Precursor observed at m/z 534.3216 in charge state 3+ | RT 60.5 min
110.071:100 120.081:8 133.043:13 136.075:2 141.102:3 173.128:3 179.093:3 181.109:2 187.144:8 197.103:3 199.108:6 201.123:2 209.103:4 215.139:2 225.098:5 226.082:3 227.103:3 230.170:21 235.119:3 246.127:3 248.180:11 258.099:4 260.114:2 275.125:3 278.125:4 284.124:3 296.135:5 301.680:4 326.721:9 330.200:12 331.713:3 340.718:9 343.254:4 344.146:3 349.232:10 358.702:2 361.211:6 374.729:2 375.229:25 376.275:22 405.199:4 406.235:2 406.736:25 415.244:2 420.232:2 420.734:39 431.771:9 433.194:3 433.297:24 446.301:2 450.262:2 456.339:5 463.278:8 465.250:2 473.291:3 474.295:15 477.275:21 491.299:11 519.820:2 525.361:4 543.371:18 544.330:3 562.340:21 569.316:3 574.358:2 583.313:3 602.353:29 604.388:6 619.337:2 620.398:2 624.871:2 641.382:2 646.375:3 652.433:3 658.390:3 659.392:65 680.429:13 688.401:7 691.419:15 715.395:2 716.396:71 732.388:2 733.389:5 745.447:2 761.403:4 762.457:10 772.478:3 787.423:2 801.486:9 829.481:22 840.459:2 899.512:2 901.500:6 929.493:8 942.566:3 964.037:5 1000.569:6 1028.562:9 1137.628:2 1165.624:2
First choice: (tmt)-MLQNLLPEGK(tmt)
Confidence: confident, 99%
Not ruled out: n/a
Modifications: a TMT 6/10/11-plex tag on the N-terminus and a TMT 6/10/11-plex tag on K10 | Calculated mass: 1599.9424 Da | Share of listed intensity explained: 39% | Backbone bonds with an ion: 9 of 9 | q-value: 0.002 | Protein: Carboxylesterase 1C (Ces1c, P23953) | Protein positions: 350-359 | Cleavage: one end was not made by the enzyme | Order taken from the database: none
Fragment ions: 376.275 y1 | 433.297 y2 | 562.340 y3 | 659.392 y4 | 330.200 y4(2+) | 772.478 y5 | 361.211 b1 | 474.295 b2 | 602.353 b3 | 716.396 b4 | 829.481 b5 | 942.566 b6 | 544.330 y3-18 | 641.382 y4-18 | 491.299 y7-18(2+) | 446.301 a2 | 574.358 a3 | 688.401 a4 | 801.486 a5 | 284.124 int. PEG | 230.170 intact tag

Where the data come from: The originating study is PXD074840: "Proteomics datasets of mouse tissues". The sample was prepared from Mus musculus. The sample: strain: C57BL/6N; sex: male and female mixed in TMT set. The sample was digested using trypsin. The spectra come from Orbitrap Exploris 240, and fragmentation was by HCD.